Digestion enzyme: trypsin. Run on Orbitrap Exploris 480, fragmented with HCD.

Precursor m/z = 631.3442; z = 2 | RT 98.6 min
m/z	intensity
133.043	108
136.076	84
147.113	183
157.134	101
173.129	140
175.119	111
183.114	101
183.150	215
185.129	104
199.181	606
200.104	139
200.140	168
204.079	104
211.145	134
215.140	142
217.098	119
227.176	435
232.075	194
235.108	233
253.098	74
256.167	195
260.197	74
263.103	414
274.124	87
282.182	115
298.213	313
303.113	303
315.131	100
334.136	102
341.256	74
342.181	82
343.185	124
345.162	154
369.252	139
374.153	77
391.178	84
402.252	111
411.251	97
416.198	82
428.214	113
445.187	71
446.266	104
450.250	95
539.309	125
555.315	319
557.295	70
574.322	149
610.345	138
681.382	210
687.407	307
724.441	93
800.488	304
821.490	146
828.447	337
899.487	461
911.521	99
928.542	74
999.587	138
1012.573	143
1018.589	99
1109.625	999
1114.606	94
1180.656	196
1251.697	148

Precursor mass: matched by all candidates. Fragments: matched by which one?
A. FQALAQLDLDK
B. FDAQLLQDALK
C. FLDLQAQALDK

Answer: B, FDAQLLQDALK. Counting the matched b and y ions gives 2 for A, 11 for B and 4 for C.

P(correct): 99%
Assigned peaks:
263.103 → b2+
687.407 → y6+
800.488 → y7+
235.108 → a2+
147.113 → y1+
574.322 → y5+
999.587 → y9+
428.214 → internal-DAQL
446.266 → y4+
334.136 → b3+
315.131 → internal-DAQ
911.521 → y8-NH3+
1114.606 → y10+
928.542 → y8+
260.197 → y2+
557.295 → y5-NH3+